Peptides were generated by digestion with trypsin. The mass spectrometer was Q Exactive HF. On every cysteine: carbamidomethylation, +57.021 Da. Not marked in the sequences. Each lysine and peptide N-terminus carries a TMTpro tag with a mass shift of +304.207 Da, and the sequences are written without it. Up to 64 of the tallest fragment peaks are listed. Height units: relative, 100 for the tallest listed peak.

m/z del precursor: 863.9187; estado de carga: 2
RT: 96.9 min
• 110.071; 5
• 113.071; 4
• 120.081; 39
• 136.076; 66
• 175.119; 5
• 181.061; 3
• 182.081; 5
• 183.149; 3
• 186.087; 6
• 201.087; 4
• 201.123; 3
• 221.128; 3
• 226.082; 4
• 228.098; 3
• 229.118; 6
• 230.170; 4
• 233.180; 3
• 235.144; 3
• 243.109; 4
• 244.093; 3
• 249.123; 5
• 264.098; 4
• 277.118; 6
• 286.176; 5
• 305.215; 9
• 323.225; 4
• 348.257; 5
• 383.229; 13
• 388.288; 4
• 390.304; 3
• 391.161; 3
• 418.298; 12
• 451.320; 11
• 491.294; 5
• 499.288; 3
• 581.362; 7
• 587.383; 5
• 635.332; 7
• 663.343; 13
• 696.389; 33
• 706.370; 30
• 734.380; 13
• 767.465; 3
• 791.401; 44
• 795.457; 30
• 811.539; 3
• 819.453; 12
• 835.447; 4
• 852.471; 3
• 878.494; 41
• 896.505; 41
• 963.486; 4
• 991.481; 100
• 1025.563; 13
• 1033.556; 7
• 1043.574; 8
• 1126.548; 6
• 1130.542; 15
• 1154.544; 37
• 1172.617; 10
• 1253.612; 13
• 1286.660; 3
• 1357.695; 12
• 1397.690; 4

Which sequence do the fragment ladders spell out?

The 2+ precursor at m/z 863.9187 corresponds to a neutral mass of 1725.823 Da.

b series | from N-terminus | start H+ (1.007):
b1 418.298: +417.291 = L/I with the terminal +304.21
b2 581.362: +163.064 = Y
b3 696.389: +115.027 = D
b4 795.457: +99.068 = V
b5 896.505: +101.048 = T
b6 1043.574: +147.069 = F
b7 1172.617: +129.043 = E
b8 1286.660: +114.043 = N
b9 1357.695: +71.035 = A
Delta mass, final b ion to full peptide (MH+ minus water): 351.12 = a stretch that the mass alone does not identify

From these steps alone: LYDVTFENA{351.12}. L stands for leucine or isoleucine, which have the same mass.

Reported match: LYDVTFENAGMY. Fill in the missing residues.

GMY accounts for the 351.12 gap (calc. 351.125).
Whole peptide: calculated 1725.824 Da, measured 1725.823.

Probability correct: 99%
Fragment annotation:
120.081,F immonium
136.076,Y immonium
182.081,y1
186.087,int. NA
201.123,int. VT
221.128,int. TF-CO
226.082,int. EN-H2O
243.109,int. NAG
244.093,int. EN
249.123,int. TF
277.118,int. FE
305.215,intact tag
390.304,a1
391.161,int. FEN
418.298,b1
581.362,b2
696.389,b3
767.465,a4
795.457,b4
878.494,b5-H2O
896.505,b5
1025.563,b6-H2O
1043.574,b6
1172.617,b7
1286.660,b8
1357.695,b9
1397.690,b10-NH3